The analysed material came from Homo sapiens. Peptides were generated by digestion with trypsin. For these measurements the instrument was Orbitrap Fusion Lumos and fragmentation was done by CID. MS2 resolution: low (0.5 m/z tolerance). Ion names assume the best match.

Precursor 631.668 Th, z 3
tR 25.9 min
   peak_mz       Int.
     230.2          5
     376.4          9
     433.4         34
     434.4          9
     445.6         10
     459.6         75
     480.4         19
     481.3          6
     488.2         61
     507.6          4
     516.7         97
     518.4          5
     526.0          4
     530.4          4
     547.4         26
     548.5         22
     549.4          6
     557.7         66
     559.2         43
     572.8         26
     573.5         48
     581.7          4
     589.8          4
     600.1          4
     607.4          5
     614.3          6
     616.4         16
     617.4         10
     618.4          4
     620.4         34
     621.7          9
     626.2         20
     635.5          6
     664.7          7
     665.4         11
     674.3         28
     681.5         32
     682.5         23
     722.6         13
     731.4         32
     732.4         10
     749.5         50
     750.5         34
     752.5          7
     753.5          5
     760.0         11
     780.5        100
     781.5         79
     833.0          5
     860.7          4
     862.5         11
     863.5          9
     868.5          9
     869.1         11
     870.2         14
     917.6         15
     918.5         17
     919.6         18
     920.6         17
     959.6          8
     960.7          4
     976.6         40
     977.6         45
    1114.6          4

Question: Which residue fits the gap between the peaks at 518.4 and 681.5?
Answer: Delta = 163.1; match: tyrosine (Y) (residue mass 163.1).

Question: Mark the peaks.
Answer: y1 +K(tmt) 376.4, y2 +G 433.4, y3 +N 547.4, y5 +DS 749.5, y6 +L 862.5, y7 +G 919.6, y8 +G 976.6, y9++ +H 557.7, b3 +(tmt)-NSS 518.4, b4 +Y 681.5, b5 +V 780.5, b6 +H 917.6, b7++ +G 488.2, b8++ +G 516.7, b9++ +L 572.8, b11++ +DS 674.3, y3-NH3 530.4, y4-H2O 616.4, y8-NH3 959.6, a5 752.5, b6++ or y11+++ 459.6, y2 iso1 434.4, y8-NH3 iso1 960.7

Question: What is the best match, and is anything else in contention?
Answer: (tmt)-NSSYVHGGLDSNGK(tmt) - 0.99